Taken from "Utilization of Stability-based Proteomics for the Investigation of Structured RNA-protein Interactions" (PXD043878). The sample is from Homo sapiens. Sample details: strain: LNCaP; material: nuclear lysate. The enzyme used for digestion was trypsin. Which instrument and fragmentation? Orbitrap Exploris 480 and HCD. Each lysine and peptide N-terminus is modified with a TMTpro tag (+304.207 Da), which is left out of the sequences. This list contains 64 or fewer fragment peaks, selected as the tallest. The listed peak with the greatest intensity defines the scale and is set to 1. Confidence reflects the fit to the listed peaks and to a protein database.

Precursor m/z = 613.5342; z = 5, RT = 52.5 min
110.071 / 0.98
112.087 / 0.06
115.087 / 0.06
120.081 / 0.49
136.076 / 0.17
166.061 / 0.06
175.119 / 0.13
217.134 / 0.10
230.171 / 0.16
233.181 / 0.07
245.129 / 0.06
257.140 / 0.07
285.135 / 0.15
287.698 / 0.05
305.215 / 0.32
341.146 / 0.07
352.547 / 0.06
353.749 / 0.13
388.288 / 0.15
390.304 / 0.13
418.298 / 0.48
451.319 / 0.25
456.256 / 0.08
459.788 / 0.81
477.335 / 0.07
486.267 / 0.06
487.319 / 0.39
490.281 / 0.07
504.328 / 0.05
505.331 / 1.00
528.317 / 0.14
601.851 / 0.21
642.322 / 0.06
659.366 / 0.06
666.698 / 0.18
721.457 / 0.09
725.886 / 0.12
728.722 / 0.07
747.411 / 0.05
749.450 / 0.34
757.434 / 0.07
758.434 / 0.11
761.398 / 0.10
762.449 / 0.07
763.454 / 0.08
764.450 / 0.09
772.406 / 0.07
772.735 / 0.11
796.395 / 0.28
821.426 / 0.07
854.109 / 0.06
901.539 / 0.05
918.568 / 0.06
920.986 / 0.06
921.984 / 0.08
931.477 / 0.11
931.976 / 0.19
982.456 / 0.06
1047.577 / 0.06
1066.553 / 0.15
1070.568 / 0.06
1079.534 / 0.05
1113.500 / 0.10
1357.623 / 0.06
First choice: LSPFMADIRDAPQDFHPDRVK - 99%
Explained intensity: 75%; Backbone bonds with an ion: 13 of 20; From protein: Filamin-A (FLNA, P21333); Protein positions: 656-676; Organism: Homo sapiens; Measured neutral mass: 3062.635 Da
Matched peaks:
110.071 / 0.98 <imm(H)>
112.087 / 0.06 <imm(R-NH3)>
115.087 / 0.06 <n/a>
120.081 / 0.49 <imm(F)>
136.076 / 0.17 <n/a>
166.061 / 0.06 <n/a>
175.119 / 0.13 <n/a>
217.134 / 0.10 <PF-CO internal>
230.171 / 0.16 <n/a>
233.181 / 0.07 <n/a>
245.129 / 0.06 <PF internal>
257.140 / 0.07 <FH-CO internal>
285.135 / 0.15 <FH internal>
287.698 / 0.05 <n/a>
305.215 / 0.32 <cleaved tag>
341.146 / 0.07 <PQD internal>
352.547 / 0.06 <y6^3+>
353.749 / 0.13 <y3^2+>
388.288 / 0.15 <n/a>
390.304 / 0.13 <a1>
418.298 / 0.48 <b1>
451.319 / 0.25 <y1>
456.256 / 0.08 <ADIR internal>
459.788 / 0.81 <y5^2+>
477.335 / 0.07 <a2>
486.267 / 0.06 <n/a>
487.319 / 0.39 <b2-H2O>
490.281 / 0.07 <n/a>
504.328 / 0.05 <n/a>
505.331 / 1.00 <b2>
528.317 / 0.14 <y6^2+>
601.851 / 0.21 <y7^2+>
642.322 / 0.06 <n/a>
659.366 / 0.06 <y8^2+>
666.698 / 0.18 <y14^3+>
721.457 / 0.09 <a4>
725.886 / 0.12 <b10^2+>
728.722 / 0.07 <y16^3+>
747.411 / 0.05 <n/a>
749.450 / 0.34 <b4>
757.434 / 0.07 <n/a>
758.434 / 0.11 <n/a>
761.398 / 0.10 <n/a>
762.449 / 0.07 <n/a>
763.454 / 0.08 <n/a>
764.450 / 0.09 <n/a>
772.406 / 0.07 <y17^3+>
772.735 / 0.11 <y17^3+ 13C>
796.395 / 0.28 <n/a>
821.426 / 0.07 <y18^3+>
854.109 / 0.06 <n/a>
901.539 / 0.05 <y5-NH3>
918.568 / 0.06 <y5>
920.986 / 0.06 <n/a>
921.984 / 0.08 <n/a>
931.477 / 0.11 <b14^2+>
931.976 / 0.19 <b14^2+ 13C>
982.456 / 0.06 <n/a>
1047.577 / 0.06 <n/a>
1066.553 / 0.15 <b7>
1070.568 / 0.06 <n/a>
1079.534 / 0.05 <n/a>
1113.500 / 0.10 <n/a>
1357.623 / 0.06 <n/a>